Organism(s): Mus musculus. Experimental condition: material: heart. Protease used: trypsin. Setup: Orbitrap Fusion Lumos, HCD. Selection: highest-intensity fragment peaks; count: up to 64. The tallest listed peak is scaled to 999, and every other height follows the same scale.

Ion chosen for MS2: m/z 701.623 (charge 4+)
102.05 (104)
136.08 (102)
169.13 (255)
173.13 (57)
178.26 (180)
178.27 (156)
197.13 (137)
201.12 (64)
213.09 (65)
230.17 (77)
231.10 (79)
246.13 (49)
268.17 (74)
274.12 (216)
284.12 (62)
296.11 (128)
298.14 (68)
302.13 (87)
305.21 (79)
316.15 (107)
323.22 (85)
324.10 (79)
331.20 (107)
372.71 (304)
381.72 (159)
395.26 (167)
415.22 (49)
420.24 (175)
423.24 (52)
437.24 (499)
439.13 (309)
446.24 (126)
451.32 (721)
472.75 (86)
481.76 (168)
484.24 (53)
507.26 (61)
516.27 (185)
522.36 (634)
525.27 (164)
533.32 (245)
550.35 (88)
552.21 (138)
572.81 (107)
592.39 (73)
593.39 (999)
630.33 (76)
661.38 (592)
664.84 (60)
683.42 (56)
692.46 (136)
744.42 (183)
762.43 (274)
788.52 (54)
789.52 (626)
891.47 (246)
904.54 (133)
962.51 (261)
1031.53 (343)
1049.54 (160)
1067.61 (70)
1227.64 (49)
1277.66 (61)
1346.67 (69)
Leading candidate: [TMTpro]-DLQTEASLDSVLC[Carbamidomethyl]YDPVAAK[TMTpro]
Chance of being right: 99%
Next best: none
Modified residues: a TMTpro tag on the N-terminus, carbamidomethylation on C13 and a TMTpro tag on K20 | Chemical formula: C110[13C]14H201N25[15N]4O41S | Backbone bonds with an ion: 16 of 19 | Protein: Kelch-like protein 41 (Klhl41, A2AUC9) | Protein's organism: Mus musculus | Stretches of unproven order: L8-D9, S10-L12
Peak identities:
451.32,y1
522.36,y2
593.39,y3
692.46,y4
789.52,y5
395.26,y5^2
904.54,y6
1067.61,y7
1227.64,y8
420.24,b1
533.32,b2
661.38,b3
762.43,b4
891.47,b5
962.51,b6
1049.54,b7
1277.66,b9
744.42,b4-H2O
1031.53,b7-H2O
1346.67,b10-H2O
169.13,int PV-CO
173.13,int SL-CO
197.13,int PV
201.12,int SL
213.09,int DP
231.10,int TE
246.13,int LC[Carbamidomethyl]-CO
268.17,int PVA
274.12,int LC[Carbamidomethyl]
284.12,int TEA-H2O
296.11,int C[Carbamidomethyl]Y-CO
298.14,int SLD-H2O
302.13,int TEA
316.15,int SLD
324.10,int C[Carbamidomethyl]Y
415.22,int LDSV
439.13,int C[Carbamidomethyl]YD
552.21,int LC[Carbamidomethyl]YD
102.05,immonium E
136.08,immonium Y
305.21,intact tag